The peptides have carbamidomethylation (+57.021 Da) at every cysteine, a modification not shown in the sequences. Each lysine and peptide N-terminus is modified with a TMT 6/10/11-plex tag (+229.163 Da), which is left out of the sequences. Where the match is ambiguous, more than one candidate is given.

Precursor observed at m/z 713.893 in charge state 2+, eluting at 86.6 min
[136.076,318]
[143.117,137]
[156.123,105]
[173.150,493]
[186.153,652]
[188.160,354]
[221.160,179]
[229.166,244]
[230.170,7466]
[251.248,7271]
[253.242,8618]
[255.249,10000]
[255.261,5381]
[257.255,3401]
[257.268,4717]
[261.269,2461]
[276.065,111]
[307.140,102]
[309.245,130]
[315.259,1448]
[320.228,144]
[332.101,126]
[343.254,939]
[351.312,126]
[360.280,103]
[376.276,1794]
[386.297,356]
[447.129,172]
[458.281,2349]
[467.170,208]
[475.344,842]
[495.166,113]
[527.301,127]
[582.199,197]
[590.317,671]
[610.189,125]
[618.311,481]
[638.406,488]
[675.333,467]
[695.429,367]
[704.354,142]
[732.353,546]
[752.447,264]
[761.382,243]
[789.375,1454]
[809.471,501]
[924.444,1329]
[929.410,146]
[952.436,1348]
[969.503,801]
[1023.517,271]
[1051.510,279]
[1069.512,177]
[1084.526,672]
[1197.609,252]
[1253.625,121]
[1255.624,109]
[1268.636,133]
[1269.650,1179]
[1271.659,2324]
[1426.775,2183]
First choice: IDCGGGYVK
How sure: 99%
Runners-up: none close
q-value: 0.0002
Source protein: Calreticulin (A0A3Q2G0E5)
Residues: 102-110
Taxon: Cyprinodon variegatus
Precursor neutral mass: 1425.771 Da
Peak labels:
[136.076,318] = imm. Y
[143.117,137] = none
[156.123,105] = none
[173.150,493] = none
[186.153,652] = none
[188.160,354] = none
[221.160,179] = none
[229.166,244] = none
[230.170,7466] = tag ion
[251.248,7271] = none
[253.242,8618] = none
[255.249,10000] = none
[255.261,5381] = none
[257.255,3401] = none
[257.268,4717] = none
[261.269,2461] = none
[276.065,111] = none
[307.140,102] = none
[309.245,130] = none
[315.259,1448] = a1
[320.228,144] = none
[332.101,126] = int CGGG
[343.254,939] = b1
[351.312,126] = none
[360.280,103] = none
[376.276,1794] = y1
[386.297,356] = none
[447.129,172] = none
[458.281,2349] = b2
[467.170,208] = none
[475.344,842] = y2
[495.166,113] = none
[527.301,127] = none
[582.199,197] = none
[590.317,671] = a3
[610.189,125] = none
[618.311,481] = b3
[638.406,488] = y3
[675.333,467] = b4
[695.429,367] = y4
[704.354,142] = none
[732.353,546] = b5
[752.447,264] = y5
[761.382,243] = a6
[789.375,1454] = b6
[809.471,501] = y6
[924.444,1329] = a7
[929.410,146] = none
[952.436,1348] = b7
[969.503,801] = y7
[1023.517,271] = a8
[1051.510,279] = b8
[1069.512,177] = none
[1084.526,672] = y8
[1197.609,252] = none
[1253.625,121] = none
[1255.624,109] = none
[1268.636,133] = none
[1269.650,1179] = none
[1271.659,2324] = none
[1426.775,2183] = precursor

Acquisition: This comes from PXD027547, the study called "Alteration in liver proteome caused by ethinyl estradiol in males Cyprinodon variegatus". Species of origin: Cyprinodon variegatus. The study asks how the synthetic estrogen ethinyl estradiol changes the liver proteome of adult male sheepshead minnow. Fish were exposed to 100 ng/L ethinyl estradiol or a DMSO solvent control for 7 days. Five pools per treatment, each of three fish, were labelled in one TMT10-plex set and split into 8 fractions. Experimental condition: run type: fraction series; material: liver; sex: male; TMT mix: 5 ethinyl estradiol 100 ng/L pools and 5 solvent control (DMSO) pools; time: 7 days exposure. The enzyme used for digestion was trypsin. Mass spectrometer used: LTQ Orbitrap Elite.